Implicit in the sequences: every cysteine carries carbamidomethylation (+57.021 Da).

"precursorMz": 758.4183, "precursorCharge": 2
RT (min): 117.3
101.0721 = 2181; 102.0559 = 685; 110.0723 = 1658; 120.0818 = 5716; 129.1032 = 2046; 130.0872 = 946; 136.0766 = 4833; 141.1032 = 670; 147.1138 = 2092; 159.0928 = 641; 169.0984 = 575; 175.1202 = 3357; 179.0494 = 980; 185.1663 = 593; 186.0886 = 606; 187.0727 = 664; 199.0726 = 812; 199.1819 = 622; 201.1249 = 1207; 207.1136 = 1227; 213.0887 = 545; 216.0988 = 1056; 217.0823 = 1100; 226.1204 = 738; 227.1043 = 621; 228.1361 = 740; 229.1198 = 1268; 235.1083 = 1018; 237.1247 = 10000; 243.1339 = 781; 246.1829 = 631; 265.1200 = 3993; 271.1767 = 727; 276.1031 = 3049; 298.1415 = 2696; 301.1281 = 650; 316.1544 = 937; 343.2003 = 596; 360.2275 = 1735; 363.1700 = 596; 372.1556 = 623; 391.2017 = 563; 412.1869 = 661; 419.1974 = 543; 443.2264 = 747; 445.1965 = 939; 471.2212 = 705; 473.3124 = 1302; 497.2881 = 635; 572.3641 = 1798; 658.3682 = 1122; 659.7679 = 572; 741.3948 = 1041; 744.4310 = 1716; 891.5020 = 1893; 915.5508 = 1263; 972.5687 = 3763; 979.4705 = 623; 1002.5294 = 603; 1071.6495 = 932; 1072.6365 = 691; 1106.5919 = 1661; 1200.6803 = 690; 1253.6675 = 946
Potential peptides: {"DTVEVGPNGFIVLR": "very likely"}
Monoisotopic mass: 1514.8093 Da
Precursor error: +8.4 ppm
Share of listed intensity explained: 27%
Bond coverage: 6 of 13
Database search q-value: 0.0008
From protein: Oxidoreductase (FET33, Q5A503)
Protein positions: 472-485
Species: Candida albicans
Peak annotations: y1 (175.1202), y8 (915.5508), y9 (972.5687), y10 (1071.6495), y11 (1200.6803), b2 (217.0823), b3 (316.1544), b4 (445.1965), y2-NH3 (271.1767), b2-H2O (199.0726), b3-H2O (298.1415), int(FIVL) (473.3124), Imm-E (102.0559), Imm-F (120.0818)

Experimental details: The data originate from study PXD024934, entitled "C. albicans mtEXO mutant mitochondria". The sample derives from Candida albicans. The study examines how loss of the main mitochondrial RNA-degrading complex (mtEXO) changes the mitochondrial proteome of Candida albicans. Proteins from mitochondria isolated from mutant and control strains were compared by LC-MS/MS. Sample details: material: isolated mitochondria; extract: FASP trypsin digest. Protein cleavage by trypsin. Fragmentation was carried out by HCD, with LTQ Orbitrap Elite as the instrument.